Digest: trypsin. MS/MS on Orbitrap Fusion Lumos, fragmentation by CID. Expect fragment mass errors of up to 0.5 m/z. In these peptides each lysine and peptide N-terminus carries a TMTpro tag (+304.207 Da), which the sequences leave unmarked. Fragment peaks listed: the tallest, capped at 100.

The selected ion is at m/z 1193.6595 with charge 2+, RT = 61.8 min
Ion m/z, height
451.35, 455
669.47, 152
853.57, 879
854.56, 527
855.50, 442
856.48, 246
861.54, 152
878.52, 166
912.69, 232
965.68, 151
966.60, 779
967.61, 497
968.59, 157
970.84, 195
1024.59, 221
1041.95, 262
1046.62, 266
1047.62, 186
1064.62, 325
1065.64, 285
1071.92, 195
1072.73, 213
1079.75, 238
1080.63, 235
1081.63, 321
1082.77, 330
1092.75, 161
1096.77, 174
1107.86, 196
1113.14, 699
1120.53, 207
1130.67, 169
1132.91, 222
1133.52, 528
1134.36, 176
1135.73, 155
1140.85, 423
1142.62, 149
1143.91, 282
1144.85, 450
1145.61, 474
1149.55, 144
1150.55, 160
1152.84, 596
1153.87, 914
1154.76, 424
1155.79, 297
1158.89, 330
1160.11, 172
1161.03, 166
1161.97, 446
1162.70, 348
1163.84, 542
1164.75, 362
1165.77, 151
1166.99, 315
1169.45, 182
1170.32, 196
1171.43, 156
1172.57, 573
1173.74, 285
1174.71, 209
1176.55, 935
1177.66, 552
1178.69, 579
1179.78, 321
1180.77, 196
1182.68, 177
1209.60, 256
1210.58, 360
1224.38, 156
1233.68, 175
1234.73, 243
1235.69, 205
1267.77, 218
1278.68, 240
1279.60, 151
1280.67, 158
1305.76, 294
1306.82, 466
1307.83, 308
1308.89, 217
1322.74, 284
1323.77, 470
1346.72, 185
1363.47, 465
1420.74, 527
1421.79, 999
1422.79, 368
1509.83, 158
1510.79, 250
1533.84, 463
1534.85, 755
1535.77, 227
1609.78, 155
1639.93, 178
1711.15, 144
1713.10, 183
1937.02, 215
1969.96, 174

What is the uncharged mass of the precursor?
First m/z − 1.00728, then × 2: 2385.304 Da.

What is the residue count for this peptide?
Number of residues: 18.

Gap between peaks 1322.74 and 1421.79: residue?
A difference of 99.05 is observed; it matches valine (V), residue mass 99.07.

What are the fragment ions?
451.35 (y1 +K), 669.47 (y3 +SM), 853.57 (y5 +PS), 966.60 (y6 +L), 1081.63 (y7 +D), 1209.60 (y9 +GA), 1322.74 (y10 +L), 1421.79 (y11 +V), 878.52 (b6), 965.68 (b7 +S), 1064.62 (b8 +V), 1234.73 (b10 +LG), 1305.76 (b11 +A), 1420.74 (b12 +D), 1533.84 (b13 +L), 861.54 (b6-NH3), 1046.62 (b8-H2O), 854.56 (y5 isotope), 967.61 (y6 isotope), 1235.69 (b10 isotope), 1422.79 (y11 isotope)

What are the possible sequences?
LASTNSSVLGADLPSSMK
Estimated confidence: almost certain, 99%
Other possibilities: none close

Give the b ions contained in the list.
b6, b7, b8, b10, b11, b12 and b13.

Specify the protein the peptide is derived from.
Treacle protein (TCOF1, Q13428), residues 105 to 122.